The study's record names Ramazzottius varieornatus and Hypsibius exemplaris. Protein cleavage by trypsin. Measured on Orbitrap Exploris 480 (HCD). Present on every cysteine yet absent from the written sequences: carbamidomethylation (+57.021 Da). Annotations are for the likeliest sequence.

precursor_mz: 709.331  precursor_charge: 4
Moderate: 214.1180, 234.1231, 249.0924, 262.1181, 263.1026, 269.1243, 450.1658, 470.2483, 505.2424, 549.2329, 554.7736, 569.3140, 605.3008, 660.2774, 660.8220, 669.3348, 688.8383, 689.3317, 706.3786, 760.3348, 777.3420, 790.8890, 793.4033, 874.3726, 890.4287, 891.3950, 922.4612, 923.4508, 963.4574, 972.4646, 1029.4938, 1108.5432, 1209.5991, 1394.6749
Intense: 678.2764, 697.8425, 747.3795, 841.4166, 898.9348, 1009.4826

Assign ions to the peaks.
470.2483 = y4; 569.3140 = y5; 706.3786 = y6; 793.4033 = y7; 922.4612 = y8; 1009.4826 = y9; 505.2424 = y9++; 1108.5432 = y10; 554.7736 = y10++; 1209.5991 = y11; 605.3008 = y11++; 669.3348 = y12++; 1394.6749 = y13; 697.8425 = y13++; 747.3795 = y14++; 790.8890 = y15++; 841.4166 = y16++; 898.9348 = y17++; 972.4646 = y18++; 1029.4938 = y19++; 249.0924 = b2; 450.1658 = b4; 549.2329 = b5; 678.2764 = b6; 777.3420 = b7; 891.3950 = b8; 660.8220 = y12-NH3++; 688.8383 = y13-H2O++; 689.3317 = y13-NH3++; 890.4287 = y17-NH3++; 963.4574 = y18-H2O++; 660.2774 = b6-H2O; 874.3726 = b8-NH3; 214.1180 = int(NV); 234.1231 = int(NF-CO); 262.1181 = int(NF); 263.1026 = int(FD)

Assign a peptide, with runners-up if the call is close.
M(ox)TSNVEVNFDTSVGQTVSESHVGTHR
Posterior probability: 0.99

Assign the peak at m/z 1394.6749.
You are looking at y13 at m/z 1394.6749, which corresponds to the last 13 residues (GQTVSESHVGTHR), charge 1+.

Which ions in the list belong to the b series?
b2, b4, b5, b6, b7 and b8.

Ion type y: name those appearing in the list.
y4, y5, y6, y7, y8, y9, y10, y11, y12, y13, y14, y15, y16, y17, y18 and y19.